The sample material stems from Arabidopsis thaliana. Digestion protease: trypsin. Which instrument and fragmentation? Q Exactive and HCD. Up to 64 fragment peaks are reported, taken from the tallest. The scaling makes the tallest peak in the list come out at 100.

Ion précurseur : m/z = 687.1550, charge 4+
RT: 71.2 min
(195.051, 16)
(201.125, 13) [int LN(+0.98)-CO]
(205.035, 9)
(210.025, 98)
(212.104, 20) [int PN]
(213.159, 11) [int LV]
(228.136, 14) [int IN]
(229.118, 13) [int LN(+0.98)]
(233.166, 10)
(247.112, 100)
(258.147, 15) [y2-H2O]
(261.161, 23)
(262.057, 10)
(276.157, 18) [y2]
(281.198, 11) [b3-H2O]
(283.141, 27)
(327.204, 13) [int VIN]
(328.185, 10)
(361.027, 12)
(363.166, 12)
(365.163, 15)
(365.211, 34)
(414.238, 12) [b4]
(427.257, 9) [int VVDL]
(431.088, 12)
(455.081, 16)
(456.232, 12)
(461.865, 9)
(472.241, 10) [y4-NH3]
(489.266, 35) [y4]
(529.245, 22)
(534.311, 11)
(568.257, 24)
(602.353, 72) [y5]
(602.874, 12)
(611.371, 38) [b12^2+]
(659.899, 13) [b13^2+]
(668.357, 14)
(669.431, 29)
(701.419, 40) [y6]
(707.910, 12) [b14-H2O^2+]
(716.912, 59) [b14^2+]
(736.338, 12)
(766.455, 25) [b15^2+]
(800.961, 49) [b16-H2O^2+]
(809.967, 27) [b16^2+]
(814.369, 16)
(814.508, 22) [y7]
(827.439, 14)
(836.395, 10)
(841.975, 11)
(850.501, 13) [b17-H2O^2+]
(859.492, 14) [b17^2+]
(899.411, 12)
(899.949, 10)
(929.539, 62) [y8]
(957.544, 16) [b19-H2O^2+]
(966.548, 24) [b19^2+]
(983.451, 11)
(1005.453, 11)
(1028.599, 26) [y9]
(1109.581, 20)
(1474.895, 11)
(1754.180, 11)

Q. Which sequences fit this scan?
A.
- GKLN(+0.98)GIALRVPTPNVSVVDLVINVEK, probability 95%

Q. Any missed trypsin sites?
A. 2, on the C-terminal side of K2 and R9.

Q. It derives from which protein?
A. Glyceraldehyde-3-phosphate dehydrogenase GAPB, chloroplastic (GAPB, P25857), residues 308 to 333 (not unique: other genes encoding it, 2).

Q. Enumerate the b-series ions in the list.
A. b4, b12, b13, b14, b15, b16, b17 and b19.

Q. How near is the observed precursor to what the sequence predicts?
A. The computed m/z is 687.1523; the error is therefore +4.0 ppm.